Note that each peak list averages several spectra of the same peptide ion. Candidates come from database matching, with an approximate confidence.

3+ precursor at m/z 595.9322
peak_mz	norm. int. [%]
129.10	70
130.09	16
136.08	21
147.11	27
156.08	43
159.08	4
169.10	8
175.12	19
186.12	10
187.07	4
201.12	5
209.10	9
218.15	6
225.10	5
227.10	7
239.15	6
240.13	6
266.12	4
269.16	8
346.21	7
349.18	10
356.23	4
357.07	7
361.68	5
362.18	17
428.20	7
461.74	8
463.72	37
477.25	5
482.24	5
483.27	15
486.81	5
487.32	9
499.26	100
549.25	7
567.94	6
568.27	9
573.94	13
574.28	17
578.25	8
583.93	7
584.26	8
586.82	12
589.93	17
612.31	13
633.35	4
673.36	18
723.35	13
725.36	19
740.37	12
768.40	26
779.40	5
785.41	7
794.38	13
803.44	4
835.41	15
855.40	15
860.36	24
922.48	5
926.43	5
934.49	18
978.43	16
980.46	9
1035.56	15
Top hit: LRDNPEC(diox)ADQEHQAK, confident, 99%
Theoretical neutral mass: 1784.7748 Da
Intensity explained: 52%
Backbone bonds with an ion: 10 of 14
Source protein: Phosphoribosylformylglycinamidine synthase (purL, P15254)
Fragment ions:
- b4, 499.26
- y1-H2O, 129.10
- y8^2, 463.72
- y1, 147.11
- b7, 860.36
- b6, 725.36
- y6-NH3^2, 362.18
- parent-H2O^3, 589.93
- y1-NH3, 130.09
- y7, 855.40
- y4, 483.27
- y5, 612.31
- y6-NH3, 723.35
- y6, 740.37
- y3, 346.21
- y7^2, 428.20
- int PE, 227.10
- y2, 218.15
- b4-NH3, 482.24
- y8, 926.43
- y6-H2O^2, 361.68
- y2-NH3, 201.12
- int AD, 187.07
- int AD-CO, 159.08
- int HQ, 266.12

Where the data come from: The sample derives from Escherichia coli. The technique used to fragment the peptides was HCD.